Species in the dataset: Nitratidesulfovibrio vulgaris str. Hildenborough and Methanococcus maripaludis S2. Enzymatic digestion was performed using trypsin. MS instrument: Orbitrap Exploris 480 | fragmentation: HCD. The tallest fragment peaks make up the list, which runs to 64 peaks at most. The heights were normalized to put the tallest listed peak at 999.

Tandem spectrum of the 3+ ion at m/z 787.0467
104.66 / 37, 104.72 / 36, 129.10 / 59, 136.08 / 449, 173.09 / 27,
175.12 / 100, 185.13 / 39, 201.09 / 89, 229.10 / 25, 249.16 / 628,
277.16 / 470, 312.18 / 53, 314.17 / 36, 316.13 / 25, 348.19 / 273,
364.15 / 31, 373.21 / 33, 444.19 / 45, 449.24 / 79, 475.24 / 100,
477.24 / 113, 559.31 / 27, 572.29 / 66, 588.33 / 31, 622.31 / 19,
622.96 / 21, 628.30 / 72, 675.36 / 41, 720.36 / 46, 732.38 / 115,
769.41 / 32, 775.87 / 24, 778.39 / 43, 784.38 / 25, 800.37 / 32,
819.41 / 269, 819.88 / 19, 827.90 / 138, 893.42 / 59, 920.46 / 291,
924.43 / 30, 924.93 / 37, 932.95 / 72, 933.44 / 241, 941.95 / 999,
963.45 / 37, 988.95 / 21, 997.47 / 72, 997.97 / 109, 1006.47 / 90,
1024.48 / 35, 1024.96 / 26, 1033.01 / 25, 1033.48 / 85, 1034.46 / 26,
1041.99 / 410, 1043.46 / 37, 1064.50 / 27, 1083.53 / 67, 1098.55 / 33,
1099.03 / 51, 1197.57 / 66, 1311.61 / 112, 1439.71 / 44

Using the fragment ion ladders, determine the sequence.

Neutral precursor mass: 2358.118 Da, from m/z 787.0467 at charge 3+.

y series, read from the C-terminus, beginning at water plus a proton (19.018):
y1 175.12: +156.10 = R
y2 312.18: +137.06 = H
y3 475.24: +163.06 = Y
y4 588.33: +113.09 = L/I
y5 675.36: +87.03 = S
y6 732.38: +57.02 = G
y7 819.41: +87.03 = S
y8 920.46: +101.05 = T
y9 1083.53: +163.07 = Y
y10 1197.57: +114.04 = N
y11 1311.61: +114.04 = N
y12 1439.71: +128.10 = K
MH+ - last y ion: 919.42 = a gap (residues unknown)

b ladder, starting at 1.007 for a proton, read from the N-terminus:
b2 277.16: +276.15 = a gap that could be L/I + Y
b3 348.19: +71.03 = A
b4 477.24: +129.05 = E

From b 477.24, y 1439.71 and the neutral mass: 443.18 = a gap (residues unknown)

Putting the steps together: <276.15>AE<443.18>KNNYTSGSLYHR. This is not a full sequence. Leu and Ile weigh the same, so both are written L.

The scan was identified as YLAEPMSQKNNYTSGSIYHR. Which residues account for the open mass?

Gap 276.15 -> YL (276.147)
Gap 443.18 -> PMSQ (443.184)
Whole peptide: calculated 2358.106 Da, measured 2358.118.

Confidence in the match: near certain
Assignments:
y16 2+ 941.95
a2 249.16
b2 277.16
Y immonium 136.08
y18 2+ 1041.99
y8 920.46
b3 348.19
y7 819.41
y16-NH3 2+ 933.44
y14 2+ 827.90
y6 732.38
b4 477.24
y11 1311.61
y17-NH3 2+ 997.97
y1 175.12
y3 475.24
y17 2+ 1006.47
int. AE 201.09
y18-NH3 2+ 1033.48
a4 449.24
y17-H2O 2+ 997.47
y16-H2O 2+ 932.95
y9 1083.53
int. PMSQK 572.29
y10 1197.57
y15 2+ 893.42
y2 312.18
y12 2+ 720.36
int. PMSQ 444.19
y12 1439.71
y5 675.36
int. LA 185.13
int. LAE 314.17
b18 2+ 1024.48
y4 588.33
int. AE-CO 173.09
int. PM 229.10
y13 2+ 784.38
int. PMS 316.13
y13-NH3 2+ 775.87